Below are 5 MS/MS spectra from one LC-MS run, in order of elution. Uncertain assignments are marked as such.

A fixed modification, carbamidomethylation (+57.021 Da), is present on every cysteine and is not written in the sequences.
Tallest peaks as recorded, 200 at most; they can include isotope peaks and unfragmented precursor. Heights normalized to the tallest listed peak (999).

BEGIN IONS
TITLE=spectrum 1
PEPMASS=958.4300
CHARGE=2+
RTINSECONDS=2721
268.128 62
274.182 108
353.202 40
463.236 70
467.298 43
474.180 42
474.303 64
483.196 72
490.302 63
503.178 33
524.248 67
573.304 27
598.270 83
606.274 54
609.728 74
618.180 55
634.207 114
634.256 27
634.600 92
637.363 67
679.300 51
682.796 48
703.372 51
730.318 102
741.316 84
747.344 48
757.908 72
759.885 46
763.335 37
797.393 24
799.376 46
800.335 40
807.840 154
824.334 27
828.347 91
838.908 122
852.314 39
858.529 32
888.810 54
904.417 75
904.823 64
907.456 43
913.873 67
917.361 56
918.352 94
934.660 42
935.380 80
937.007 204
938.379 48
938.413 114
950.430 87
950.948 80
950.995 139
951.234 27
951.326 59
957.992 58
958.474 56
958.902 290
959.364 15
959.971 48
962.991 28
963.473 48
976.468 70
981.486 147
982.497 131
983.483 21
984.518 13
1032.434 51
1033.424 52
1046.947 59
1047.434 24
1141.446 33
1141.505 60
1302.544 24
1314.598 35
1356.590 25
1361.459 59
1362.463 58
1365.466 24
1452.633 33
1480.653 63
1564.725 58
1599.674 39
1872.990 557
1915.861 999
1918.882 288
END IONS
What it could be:
1. STLGCQQCPSCYSLVR | high
Bond coverage: 8 of 15
Measured neutral mass: 1914.845 Da
Explained peaks:
y2	274.182
y4	474.303
y5	637.363
y6	797.393
y8	981.486
y9	1141.505
y13²⁺	807.840
b8	935.380
b9	1032.434
y8-H2O	963.473
b8-H2O	917.361
b8-NH3	918.352
y8 M+1	982.497

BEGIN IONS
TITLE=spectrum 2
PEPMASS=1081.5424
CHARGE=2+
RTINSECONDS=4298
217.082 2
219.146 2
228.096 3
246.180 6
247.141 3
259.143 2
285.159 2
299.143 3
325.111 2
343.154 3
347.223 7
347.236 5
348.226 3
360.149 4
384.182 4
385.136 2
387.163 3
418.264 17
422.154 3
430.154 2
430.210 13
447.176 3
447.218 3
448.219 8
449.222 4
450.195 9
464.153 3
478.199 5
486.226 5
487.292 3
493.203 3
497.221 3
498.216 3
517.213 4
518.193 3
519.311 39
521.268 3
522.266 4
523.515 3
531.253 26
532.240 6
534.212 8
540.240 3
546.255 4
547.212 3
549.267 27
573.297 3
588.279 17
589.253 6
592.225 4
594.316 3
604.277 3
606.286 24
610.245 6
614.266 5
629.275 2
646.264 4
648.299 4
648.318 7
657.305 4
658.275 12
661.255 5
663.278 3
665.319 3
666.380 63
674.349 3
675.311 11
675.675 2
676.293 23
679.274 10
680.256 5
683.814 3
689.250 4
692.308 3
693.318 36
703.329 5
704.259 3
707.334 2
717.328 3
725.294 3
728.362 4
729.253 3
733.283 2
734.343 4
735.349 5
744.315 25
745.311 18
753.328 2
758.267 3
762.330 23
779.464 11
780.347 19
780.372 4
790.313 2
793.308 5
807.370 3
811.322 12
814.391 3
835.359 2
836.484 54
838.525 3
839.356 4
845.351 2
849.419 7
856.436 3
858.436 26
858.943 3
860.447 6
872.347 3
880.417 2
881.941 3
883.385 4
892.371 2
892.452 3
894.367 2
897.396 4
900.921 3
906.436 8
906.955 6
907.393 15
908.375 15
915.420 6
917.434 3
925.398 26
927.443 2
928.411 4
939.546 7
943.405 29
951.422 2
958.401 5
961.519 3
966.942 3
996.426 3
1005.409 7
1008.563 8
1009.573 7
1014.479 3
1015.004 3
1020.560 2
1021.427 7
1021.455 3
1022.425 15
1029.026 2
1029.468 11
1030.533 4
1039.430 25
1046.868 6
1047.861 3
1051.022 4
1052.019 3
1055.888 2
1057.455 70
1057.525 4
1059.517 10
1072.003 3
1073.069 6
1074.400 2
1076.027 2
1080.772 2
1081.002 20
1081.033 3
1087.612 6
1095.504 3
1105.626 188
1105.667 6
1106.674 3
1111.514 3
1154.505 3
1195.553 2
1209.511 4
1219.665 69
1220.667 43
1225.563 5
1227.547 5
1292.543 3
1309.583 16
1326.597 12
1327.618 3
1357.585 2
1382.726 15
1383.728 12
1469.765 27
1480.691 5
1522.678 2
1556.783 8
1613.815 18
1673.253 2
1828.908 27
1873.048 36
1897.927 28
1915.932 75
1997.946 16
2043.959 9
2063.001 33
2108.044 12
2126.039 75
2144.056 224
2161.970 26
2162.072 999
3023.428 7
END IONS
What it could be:
1. VFSNTGSSYNPATGIFTATVK | very high
Bond coverage: 17 of 20
Measured neutral mass: 2161.070 Da
Explained peaks:
y2	246.180
y4	418.264
y5	519.311
y6	666.380
y7	779.464
y8	836.484
y10	1008.563
y11	1105.626
y12	1219.665
y13	1382.726
y14	1469.765
y15	1556.783
y16	1613.815
y18	1828.908
y19	1915.932
y20	2063.001
b2	247.141
b4	448.219
b5	549.267
b6	606.286
b7	693.318
b8	780.347
b9	943.405
b10	1057.455
b11	1154.505
b13	1326.597
y11-H2O	1087.612
y17-NH3²⁺	849.419
y18-NH3²⁺	906.436
y19-H2O	1897.927
b4-H2O	430.210
b5-H2O	531.253
b5-NH3	532.240
b6-H2O	588.279
b7-H2O	675.311
b7-NH3	676.293
b9-H2O	925.398
b20-H2O	1997.946
a2	219.146
a5	521.268
a7	665.319
a9	915.420
precursor	2162.072
int(SNTG)	360.149
int(FSNT)	450.195
b4 M+1	449.222
y10 M+1	1009.573
y12 M+1	1220.667
y13 M+1	1383.728

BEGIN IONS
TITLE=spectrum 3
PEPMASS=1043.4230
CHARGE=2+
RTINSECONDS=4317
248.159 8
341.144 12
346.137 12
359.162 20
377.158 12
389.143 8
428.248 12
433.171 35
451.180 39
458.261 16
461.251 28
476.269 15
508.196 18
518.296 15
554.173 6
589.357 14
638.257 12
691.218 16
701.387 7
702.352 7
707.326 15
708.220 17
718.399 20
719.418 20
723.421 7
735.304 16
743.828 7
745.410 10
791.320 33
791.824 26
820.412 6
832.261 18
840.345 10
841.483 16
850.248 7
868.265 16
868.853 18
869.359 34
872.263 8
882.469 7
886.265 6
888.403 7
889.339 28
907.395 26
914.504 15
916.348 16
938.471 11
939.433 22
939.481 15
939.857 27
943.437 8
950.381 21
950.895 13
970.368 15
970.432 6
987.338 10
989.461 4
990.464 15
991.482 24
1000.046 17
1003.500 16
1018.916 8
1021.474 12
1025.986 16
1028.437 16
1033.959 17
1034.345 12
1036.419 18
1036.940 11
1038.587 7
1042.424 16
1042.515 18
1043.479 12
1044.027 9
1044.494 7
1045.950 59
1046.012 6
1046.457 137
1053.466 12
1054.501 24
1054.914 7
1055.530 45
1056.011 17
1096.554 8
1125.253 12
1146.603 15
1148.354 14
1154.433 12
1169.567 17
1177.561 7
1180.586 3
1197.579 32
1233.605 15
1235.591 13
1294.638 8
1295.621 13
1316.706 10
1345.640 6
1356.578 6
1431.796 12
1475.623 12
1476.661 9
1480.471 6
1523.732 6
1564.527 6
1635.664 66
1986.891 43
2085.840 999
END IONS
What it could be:
1. EGYTCDCFDGYELDLTK | high
Bond coverage: 10 of 16
Measured neutral mass: 2084.831 Da
Explained peaks:
y2	248.159
y4	476.269
y5	589.357
y6	718.399
y8	938.471
y12	1475.623
y13	1635.664
y14²⁺	868.853
y15²⁺	950.381
b4	451.180
b7	886.265
b9	1148.354
y4-H2O	458.261
y16-NH3²⁺	970.368
b4-H2O	433.171
b6-H2O	708.220
b7-H2O	868.265
y14²⁺ M+1	869.359

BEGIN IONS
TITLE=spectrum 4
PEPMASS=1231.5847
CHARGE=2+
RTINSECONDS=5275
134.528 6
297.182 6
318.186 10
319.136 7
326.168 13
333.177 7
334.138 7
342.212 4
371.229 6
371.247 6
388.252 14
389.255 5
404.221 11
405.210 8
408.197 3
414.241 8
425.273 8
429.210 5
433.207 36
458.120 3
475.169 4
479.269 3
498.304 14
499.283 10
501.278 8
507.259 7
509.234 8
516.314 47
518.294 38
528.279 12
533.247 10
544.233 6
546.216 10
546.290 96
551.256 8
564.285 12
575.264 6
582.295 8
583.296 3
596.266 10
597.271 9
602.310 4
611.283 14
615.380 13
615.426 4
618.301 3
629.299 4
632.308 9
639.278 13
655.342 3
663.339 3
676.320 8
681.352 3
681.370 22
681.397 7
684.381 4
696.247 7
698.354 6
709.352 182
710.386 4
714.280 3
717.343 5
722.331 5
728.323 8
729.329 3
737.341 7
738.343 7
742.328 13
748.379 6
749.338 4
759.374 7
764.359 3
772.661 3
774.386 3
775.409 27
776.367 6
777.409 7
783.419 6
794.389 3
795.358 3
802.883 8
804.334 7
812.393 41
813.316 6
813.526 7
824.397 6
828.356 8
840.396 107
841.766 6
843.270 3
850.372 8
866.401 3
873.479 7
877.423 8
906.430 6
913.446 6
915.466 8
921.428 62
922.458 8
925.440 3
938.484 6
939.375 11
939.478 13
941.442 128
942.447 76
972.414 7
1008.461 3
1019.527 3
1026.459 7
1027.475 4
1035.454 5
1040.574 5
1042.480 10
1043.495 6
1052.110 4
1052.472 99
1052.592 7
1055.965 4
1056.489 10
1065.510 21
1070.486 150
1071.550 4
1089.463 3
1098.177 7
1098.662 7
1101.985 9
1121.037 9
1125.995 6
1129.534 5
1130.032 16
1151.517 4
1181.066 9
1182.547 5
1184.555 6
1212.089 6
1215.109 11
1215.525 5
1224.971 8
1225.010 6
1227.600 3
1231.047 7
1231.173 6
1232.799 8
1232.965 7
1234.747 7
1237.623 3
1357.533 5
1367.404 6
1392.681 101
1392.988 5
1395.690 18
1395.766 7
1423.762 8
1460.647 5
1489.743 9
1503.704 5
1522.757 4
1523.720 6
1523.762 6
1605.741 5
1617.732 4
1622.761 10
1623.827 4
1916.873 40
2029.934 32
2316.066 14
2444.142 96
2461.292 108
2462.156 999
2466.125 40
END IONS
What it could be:
1. GFEVIYMTEPIDEYCVQQLK | low
2. GFEVLYMTEPIDEYCVQQLK | low
The I/L forms fit the peaks equally well.
Measured neutral mass: 2461.155 Da
Explained peaks for the first candidate:
y3	388.252
y4	516.314
y5	615.380
y6	775.409
y7	938.484
y9	1182.547
y11	1392.681
y13	1622.761
y15	1916.873
y16	2029.934
y18²⁺	1129.534
b3	334.138
b4	433.207
b5	546.290
b6	709.352
b7	840.396
b8	941.442
b9	1070.486
b19	2316.066
y3-NH3	371.229
y4-H2O	498.304
y4-NH3	499.283
y12-H2O	1503.704
y13-NH3	1605.741
y13-H2O²⁺	802.883
y17-NH3²⁺	1056.489
y18-NH3²⁺	1121.037
b5-H2O	528.279
b9-H2O	1052.472
a4	405.210
a5	518.294
a8	913.446
precursor	2462.156
int(PID)	326.168
int(IYM)	408.197
int(VIYM)	507.259
y3 M+1	389.255
b8 M+1	942.447

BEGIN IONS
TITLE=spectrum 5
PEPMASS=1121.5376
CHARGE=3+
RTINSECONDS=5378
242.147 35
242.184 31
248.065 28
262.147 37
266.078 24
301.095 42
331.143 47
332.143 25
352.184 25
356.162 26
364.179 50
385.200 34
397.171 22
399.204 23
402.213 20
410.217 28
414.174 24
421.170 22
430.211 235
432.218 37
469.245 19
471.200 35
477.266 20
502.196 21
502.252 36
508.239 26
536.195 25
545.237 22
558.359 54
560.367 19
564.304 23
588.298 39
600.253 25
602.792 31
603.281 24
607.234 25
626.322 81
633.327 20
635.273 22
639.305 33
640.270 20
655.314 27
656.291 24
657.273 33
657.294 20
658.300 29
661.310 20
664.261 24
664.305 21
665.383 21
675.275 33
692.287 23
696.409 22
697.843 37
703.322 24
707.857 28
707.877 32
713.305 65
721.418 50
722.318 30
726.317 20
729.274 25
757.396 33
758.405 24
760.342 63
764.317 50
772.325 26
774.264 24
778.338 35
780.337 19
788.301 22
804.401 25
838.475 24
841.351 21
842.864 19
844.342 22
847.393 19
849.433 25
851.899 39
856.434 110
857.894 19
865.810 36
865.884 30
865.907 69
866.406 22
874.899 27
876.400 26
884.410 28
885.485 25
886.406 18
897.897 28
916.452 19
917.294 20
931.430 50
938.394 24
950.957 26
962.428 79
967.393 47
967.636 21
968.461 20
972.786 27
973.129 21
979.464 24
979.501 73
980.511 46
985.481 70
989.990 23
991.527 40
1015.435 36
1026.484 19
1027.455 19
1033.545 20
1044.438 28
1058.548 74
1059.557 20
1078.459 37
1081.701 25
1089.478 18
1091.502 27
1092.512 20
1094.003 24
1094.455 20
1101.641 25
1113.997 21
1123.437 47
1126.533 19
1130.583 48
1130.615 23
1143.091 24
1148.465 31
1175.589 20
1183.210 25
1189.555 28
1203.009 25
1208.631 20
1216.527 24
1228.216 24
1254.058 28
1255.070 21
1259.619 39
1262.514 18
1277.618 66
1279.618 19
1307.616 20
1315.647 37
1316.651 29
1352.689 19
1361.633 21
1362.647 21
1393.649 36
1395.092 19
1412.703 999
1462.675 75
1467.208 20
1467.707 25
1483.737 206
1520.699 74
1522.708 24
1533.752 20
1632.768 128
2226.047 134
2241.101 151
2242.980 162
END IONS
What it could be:
1. CGLVPVMVEQYDAGLCSAPGEASSYYAVAVAK | high
Bond coverage: 13 of 31
Measured neutral mass: 3361.591 Da
Explained peaks:
y6	558.359
y7	721.418
y10	1058.548
y13	1315.647
y14	1412.703
y15	1483.737
y17²⁺	865.907
y19²⁺	950.957
y23²⁺	1189.555
y24²⁺	1254.058
b3	331.143
b4	430.211
b6	626.322
b8	856.434
b9	985.481
b13	1462.675
b15	1632.768
y14-H2O²⁺	697.843
a4	402.213
int(AGL)	242.147
int(EQY)	421.170
int(EQYD)	536.195
y17²⁺ M+1	866.406
y10 M+1	1059.557
y13 M+1	1316.651

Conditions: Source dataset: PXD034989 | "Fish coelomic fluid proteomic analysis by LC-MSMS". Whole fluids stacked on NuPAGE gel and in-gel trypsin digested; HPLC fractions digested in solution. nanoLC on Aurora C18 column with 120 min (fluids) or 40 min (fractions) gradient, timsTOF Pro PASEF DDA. The digesting enzyme was trypsin. The mass spectrometer used for acquisition was timsTOF Pro.